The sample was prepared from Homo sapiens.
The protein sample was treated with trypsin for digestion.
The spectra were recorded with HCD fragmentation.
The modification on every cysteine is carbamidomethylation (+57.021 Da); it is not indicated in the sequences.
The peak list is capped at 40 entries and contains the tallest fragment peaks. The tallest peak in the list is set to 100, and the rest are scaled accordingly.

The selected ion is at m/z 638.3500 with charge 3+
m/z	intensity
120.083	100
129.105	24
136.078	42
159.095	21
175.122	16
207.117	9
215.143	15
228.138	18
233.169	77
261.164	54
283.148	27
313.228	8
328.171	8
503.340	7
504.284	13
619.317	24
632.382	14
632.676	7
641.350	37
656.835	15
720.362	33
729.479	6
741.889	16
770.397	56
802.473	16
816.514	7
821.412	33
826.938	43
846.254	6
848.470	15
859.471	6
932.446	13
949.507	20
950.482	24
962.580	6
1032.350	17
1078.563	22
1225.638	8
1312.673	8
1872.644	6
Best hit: KLFIGGLSFETTDESLR
ID confidence: 0.85
Formula: C86H137N21O28 | Precursor error: +17.7 ppm | Residues whose order the peaks leave open: K1-L7, F9-E10, E14-L16
Peak annotations: 175.122 (y_1); 504.284 (y_4); 619.317 (y_5); 720.362 (y_6); 821.412 (y_7); 729.479 (b_7); 816.514 (b_8); 932.446 (y_8-H2O); 632.676 (prec-NH3+++); 228.138 (IGG internal); 120.083 (Imm-F)